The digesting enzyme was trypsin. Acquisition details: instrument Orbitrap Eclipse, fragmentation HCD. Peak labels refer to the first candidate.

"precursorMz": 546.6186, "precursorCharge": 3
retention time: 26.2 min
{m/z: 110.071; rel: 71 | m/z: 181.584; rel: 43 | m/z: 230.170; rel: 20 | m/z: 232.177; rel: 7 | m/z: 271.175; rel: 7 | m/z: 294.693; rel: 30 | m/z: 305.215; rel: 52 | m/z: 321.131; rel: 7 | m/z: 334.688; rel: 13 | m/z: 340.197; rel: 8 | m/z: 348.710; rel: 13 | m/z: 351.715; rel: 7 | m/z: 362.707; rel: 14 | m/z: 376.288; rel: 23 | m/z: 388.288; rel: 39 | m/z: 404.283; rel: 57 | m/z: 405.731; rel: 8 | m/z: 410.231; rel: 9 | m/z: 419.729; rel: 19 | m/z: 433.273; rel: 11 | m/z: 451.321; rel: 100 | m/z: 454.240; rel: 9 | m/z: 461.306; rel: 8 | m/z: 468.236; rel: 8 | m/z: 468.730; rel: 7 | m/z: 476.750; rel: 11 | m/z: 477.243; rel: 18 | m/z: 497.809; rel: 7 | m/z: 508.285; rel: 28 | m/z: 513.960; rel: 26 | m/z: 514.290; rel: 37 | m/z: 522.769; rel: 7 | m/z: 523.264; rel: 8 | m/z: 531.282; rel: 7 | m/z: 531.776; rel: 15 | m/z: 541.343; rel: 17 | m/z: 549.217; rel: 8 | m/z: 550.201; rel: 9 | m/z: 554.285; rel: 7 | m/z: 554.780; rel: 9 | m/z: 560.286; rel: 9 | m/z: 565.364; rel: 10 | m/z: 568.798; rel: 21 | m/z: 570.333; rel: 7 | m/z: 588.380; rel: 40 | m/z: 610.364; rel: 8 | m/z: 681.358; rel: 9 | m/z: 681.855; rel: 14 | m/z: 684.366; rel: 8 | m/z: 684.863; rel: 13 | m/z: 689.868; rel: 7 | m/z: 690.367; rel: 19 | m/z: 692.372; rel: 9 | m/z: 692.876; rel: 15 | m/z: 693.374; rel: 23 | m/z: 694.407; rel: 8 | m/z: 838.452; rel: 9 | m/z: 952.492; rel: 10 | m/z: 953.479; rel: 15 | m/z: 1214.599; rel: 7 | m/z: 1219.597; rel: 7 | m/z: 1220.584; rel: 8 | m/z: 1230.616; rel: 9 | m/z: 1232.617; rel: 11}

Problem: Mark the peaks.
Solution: 451.321 is y1 +K[TMTpro], 588.380 is y2 +H, 294.693 is y2 2+, 351.715 is y3 2+ +N, 404.283 is b1 +[TMTpro]-V, 541.343 is b2 +H, 271.175 is b2 2+, 568.798 is y7-H3PO4 2+, 610.364 is b3-H3PO4, 362.707 is b4-H3PO4 2+, 838.452 is b5-H3PO4, 419.729 is b5-H3PO4 2+, 952.492 is b6-H3PO4, 476.750 is b6-H3PO4 2+, 376.288 is a1, 513.960 is precursor-H3PO4 3+, 110.071 is Imm-H, 305.215 is whole tag, 514.290 is precursor-H3PO4 3+ isotope

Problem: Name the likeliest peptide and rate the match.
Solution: [TMTpro]-VHS[Phospho]NNNHK[TMTpro] [confident]

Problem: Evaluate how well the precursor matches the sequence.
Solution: +0.5 ppm, based on a calculated m/z of 546.6183.

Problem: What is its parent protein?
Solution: Protein kinase, putative (PF3D7_0926100, Q8I2P8), residues 1210 to 1217.